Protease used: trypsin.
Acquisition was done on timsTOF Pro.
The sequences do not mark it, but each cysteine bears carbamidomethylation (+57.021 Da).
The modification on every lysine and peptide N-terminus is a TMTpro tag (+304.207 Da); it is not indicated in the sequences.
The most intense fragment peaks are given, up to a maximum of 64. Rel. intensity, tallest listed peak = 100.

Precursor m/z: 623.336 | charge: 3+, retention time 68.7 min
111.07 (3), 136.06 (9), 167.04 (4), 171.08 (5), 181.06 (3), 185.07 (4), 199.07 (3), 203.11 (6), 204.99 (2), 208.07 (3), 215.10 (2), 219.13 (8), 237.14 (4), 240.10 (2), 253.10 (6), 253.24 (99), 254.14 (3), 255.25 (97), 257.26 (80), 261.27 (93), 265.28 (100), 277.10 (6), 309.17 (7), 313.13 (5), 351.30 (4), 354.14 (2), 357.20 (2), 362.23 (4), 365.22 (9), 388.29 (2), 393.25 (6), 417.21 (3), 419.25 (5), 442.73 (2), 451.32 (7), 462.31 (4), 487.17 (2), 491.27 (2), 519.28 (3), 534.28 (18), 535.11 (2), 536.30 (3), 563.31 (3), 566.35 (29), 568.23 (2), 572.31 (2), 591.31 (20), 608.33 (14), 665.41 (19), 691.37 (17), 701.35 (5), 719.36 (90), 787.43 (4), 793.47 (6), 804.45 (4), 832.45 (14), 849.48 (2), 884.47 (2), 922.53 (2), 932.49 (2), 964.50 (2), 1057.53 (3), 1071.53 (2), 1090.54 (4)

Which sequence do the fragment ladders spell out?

Taking the precursor at m/z 623.336 with its charge of 3+, we get a neutral mass of 1866.986 Da.

The y ladder begins at 19.018 (water plus a proton) and is read from the C-terminus:
y1 451.32: +432.30 = K(+304.21)
y2 566.35: +115.03 = D
y3 665.41: +99.06 = V
y4 793.47: +128.06 = Q
y5 922.53: +129.06 = E
Between the last y ion and the whole peptide (MH+): 945.46 = an unassigned stretch

b ions in order from the N-terminus, measured from a proton (1.007):
b1 362.23: +361.22 = G with the terminal +304.21
b2 419.25: +57.02 = G
b3 534.28: +115.03 = D
b4 591.31: +57.03 = G
b5 719.36: +128.05 = Q
b6 832.45: +113.09 = L/I

Joining the ladders at b 832.45 and y 922.53: 114.02 = N

The peptide in the match is GGDGQINEQVDK, at 1866.993 Da by calculation. Telling L from I takes more than these masses.

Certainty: almost certain, 99%
Annotation:
| m/z | ion |
|---|---|
| 719.36 | b5+ |
| 566.35 | y2+ |
| 591.31 | b4+ |
| 665.41 | y3+ |
| 534.28 | b3+ |
| 691.37 | a5+ |
| 832.45 | b6+ |
| 451.32 | y1+ |
| 793.47 | y4+ |
| 701.35 | b5-H2O+ |
| 419.25 | b2+ |
| 362.23 | b1+ |
| 563.31 | a4+ |
| 1057.53 | b8-H2O+ |
| 922.53 | y5+ |